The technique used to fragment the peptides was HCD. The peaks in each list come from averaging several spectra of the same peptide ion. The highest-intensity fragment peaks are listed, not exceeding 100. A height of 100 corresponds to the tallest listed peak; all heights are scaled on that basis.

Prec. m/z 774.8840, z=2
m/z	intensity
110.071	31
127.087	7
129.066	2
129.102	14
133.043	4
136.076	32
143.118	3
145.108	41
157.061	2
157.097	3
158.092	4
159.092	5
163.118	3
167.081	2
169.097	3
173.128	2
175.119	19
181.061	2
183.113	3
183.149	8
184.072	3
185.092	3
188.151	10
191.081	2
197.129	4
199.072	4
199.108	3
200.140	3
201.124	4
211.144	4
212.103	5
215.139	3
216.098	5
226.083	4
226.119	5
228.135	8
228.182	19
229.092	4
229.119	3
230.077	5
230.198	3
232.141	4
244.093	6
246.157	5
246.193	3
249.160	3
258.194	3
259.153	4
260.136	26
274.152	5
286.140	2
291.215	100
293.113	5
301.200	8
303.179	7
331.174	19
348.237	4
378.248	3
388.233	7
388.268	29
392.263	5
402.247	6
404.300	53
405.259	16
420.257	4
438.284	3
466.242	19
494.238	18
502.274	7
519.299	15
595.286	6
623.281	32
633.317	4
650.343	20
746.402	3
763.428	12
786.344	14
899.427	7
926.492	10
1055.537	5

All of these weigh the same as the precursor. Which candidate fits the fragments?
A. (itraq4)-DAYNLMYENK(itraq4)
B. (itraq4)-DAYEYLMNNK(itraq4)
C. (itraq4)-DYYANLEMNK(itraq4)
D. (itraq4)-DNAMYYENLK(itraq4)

Answer: B, (itraq4)-DAYEYLMNNK(itraq4). For the b and y ions, the match counts are 6 for A, 13 for B, 3 for C and 3 for D.

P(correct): 0.99
Fragment assignments:
* 136.076 = Y immonium
* 145.108 = cleaved tag
* 229.092 = internal-NN
* 232.141 = a1
* 260.136 = b1
* 291.215 = y1
* 293.113 = internal-YE
* 303.179 = a2
* 331.174 = b2
* 388.233 = y2-NH3
* 405.259 = y2
* 466.242 = a3
* 494.238 = b3
* 502.274 = y3-NH3
* 519.299 = y3
* 595.286 = a4
* 623.281 = b4
* 633.317 = y4-NH3
* 650.343 = y4
* 746.402 = y5-NH3
* 763.428 = y5
* 786.344 = b5
* 899.427 = b6
* 926.492 = y6
* 1055.537 = y7